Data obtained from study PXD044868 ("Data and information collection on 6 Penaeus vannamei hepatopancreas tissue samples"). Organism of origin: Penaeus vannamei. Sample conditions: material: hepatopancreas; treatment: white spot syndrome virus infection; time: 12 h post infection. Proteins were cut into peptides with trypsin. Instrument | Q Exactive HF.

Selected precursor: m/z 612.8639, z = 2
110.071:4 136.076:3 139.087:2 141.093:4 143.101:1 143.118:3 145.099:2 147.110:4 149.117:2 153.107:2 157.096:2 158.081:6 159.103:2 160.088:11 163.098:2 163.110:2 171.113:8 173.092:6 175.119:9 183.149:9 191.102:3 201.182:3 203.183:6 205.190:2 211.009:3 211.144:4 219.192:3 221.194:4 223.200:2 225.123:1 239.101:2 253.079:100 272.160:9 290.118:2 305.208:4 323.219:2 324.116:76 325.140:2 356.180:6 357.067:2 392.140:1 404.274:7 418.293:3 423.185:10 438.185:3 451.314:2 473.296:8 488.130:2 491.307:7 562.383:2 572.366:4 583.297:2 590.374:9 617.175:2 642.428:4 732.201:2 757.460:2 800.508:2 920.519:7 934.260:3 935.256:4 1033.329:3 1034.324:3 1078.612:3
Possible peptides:
1. (+304.21)-YDVVGVIR (0.25)
Observed mass: 1223.713 Da
Ion assignments: 136.076 [imm. Y]; 175.119 [y1]; 583.297 [b2]; 642.428 [y6]; 757.460 [y7]